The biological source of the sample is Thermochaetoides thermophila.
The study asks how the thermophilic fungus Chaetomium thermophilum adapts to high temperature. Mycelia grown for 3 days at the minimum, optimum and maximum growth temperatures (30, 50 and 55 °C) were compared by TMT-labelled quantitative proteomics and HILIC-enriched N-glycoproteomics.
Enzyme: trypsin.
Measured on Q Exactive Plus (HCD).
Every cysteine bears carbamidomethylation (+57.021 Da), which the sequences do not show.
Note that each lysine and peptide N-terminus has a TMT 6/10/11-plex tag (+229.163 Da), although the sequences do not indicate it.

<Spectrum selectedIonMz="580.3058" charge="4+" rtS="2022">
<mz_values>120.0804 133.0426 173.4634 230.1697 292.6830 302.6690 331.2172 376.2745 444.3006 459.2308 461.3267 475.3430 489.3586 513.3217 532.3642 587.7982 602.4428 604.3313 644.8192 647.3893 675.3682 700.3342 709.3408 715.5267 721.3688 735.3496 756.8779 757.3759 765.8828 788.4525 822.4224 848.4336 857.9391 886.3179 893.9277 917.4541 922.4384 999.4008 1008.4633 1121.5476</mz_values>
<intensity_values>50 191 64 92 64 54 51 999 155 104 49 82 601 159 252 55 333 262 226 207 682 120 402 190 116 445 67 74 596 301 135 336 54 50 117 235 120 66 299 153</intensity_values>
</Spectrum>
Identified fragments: none
Rank 1: not identified